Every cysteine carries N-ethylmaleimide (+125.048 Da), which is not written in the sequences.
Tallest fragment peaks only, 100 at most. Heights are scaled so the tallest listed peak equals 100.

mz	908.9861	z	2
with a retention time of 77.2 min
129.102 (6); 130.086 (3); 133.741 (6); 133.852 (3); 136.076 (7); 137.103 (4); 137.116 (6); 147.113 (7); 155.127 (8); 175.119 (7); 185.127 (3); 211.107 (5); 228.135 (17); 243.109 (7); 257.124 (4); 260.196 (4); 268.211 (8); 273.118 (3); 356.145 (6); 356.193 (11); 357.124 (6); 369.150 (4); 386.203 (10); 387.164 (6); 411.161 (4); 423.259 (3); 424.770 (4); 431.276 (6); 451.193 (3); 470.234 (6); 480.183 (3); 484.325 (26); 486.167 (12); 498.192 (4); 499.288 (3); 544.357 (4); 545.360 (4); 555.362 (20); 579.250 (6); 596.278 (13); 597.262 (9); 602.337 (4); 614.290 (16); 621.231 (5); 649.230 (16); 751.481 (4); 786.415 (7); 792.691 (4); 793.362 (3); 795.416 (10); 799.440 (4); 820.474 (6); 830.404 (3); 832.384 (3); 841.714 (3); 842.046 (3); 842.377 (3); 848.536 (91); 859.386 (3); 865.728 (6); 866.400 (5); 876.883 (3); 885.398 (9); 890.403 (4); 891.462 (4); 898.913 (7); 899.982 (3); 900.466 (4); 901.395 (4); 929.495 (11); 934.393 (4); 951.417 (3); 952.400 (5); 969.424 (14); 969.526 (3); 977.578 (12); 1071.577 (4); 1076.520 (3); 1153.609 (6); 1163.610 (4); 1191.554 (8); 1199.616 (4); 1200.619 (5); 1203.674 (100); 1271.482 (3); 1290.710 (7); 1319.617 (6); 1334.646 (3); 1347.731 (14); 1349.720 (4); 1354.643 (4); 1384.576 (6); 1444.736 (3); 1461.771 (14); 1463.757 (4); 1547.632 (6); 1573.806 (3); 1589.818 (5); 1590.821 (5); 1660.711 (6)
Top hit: VQQNGSPEEPPVAPLVR (99%)
Modifications: none
Chemical formula: C79H129N23O26
Calculated monoisotopic mass: 1815.9479 Da
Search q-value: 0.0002
Organism: Drosophila melanogaster
Order not shown by the fragments: V1-Q2, P7-E8, P11-V12, P14-V16
Peaks accounted for: 1203.674 y11, 848.536 y8, 484.325 y4, 555.362 y5, 228.135 b2, 614.290 b6, 1347.731 y13, 1461.771 y14, 969.424 b9, 596.278 b6-H2O, 977.578 y9, 356.193 b3, 795.416 y15 2+, 597.262 b6-NH3, 175.119 y1, 1290.710 y12, 243.109 internal QN, 786.415 y15-H2O 2+, 356.145 internal PEE, 387.164 internal QNGS, 470.234 b4, 952.400 b9-NH3, 211.107 b2-NH3, 1590.821 y15 M+1, 1589.818 y15, 602.337 y11 2+, 257.124 internal QQ, 751.481 y7, 900.466 parent-NH3 2+, 424.770 y8 2+, 951.417 b9-H2O, 1444.736 y14-NH3, 899.982 parent-H2O 2+

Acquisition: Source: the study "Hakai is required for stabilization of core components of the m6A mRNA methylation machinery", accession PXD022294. Material from Drosophila melanogaster was analysed. Conditions of this sample: strain: S2R+; material: cells; silac mix: Hakai knockdown (heavy) vs lacZ control knockdown (light), forward. Enzyme used for proteolysis: trypsin. MS/MS on Q Exactive Plus, fragmentation by HCD.